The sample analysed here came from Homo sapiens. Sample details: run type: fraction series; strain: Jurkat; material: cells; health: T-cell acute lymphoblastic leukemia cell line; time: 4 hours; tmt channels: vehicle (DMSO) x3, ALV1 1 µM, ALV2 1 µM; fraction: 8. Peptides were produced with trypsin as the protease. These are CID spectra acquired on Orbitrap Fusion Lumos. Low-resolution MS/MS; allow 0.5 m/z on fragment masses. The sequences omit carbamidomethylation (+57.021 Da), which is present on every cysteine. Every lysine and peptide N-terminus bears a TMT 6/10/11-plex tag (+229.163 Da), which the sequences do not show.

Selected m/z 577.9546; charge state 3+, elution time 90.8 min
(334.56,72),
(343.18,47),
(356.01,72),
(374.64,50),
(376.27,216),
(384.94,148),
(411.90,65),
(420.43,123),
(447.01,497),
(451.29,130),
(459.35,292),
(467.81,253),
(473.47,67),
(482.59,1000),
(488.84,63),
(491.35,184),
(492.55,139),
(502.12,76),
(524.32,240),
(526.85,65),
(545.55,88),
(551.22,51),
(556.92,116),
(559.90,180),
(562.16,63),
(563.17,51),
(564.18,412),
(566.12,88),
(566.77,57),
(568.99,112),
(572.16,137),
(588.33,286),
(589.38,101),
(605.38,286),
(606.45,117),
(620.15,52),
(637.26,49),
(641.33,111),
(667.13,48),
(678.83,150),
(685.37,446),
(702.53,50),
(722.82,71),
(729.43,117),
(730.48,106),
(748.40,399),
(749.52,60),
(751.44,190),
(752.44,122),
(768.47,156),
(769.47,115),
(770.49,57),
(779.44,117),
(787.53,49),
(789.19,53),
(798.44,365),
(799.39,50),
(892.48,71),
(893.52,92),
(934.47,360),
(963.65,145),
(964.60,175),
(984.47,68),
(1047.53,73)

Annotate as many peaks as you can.
451.29 (y(3) +YLR) | 588.33 (y(4) +H) | 748.40 (y(5) +C) | 374.64 (y(5)²⁺) | 934.47 (y(6) +W) | 467.81 (y(6)²⁺) | 1047.53 (y(7) +I) | 524.32 (y(7)²⁺) | 637.26 (y(9)²⁺ +PE) | 459.35 (b(2) +DN) | 685.37 (b(4) +PE) | 798.44 (b(5) +I) | 984.47 (b(6) +W) | 641.33 (b(8)²⁺ +CH) | 722.82 (b(9)²⁺ +Y) | 779.44 (b(10)²⁺ +L) | 572.16 (prec-H2O³⁺) | 589.38 (y(4) M+1) | 749.52 (y(5) M+1) | 799.39 (b(5) M+1)

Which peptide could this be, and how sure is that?
DNPEIWCHYLR
P(correct): 99%